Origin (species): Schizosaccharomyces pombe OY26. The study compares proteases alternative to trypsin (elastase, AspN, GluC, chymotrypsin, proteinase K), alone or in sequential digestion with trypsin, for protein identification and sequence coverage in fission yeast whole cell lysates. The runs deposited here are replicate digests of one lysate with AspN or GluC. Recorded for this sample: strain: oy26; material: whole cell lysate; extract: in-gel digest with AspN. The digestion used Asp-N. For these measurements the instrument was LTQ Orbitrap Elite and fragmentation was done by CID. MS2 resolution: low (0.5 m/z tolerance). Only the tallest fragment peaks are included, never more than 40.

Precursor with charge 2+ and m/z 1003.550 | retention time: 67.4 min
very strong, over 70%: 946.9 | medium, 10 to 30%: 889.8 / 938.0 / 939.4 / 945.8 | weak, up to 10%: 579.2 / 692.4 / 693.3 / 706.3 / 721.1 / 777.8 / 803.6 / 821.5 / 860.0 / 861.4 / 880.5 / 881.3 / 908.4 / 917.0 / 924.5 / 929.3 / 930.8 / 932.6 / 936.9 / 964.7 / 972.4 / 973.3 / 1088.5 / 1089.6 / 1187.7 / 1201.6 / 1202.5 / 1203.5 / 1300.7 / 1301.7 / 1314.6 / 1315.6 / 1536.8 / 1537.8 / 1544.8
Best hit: DIHSPRVPPVSEFKERI, 90%
Formula: C90H144N26O26
Intensity explained: 32%
Bonds covered: 7 of 16
Protein: Probable 5-methyltetrahydropteroyltriglutamate--homocysteine methyltransferase (met26, Q9UT19)
Residues: 701-717
Residues whose order the peaks leave open: H3-R6, P8-V10, S11-E12, F13-R16
Peak identities:
692.4,y5
693.3,y5 isotope
706.3,b6
880.5,y15-H2O++
889.8,y15++
908.4,y7
938.0,b16++
945.8,y16++
1201.6,y10
1202.5,y10 isotope
1314.6,b12
1315.6,b12 isotope
1536.8,y13-NH3
1537.8,y13-NH3 isotope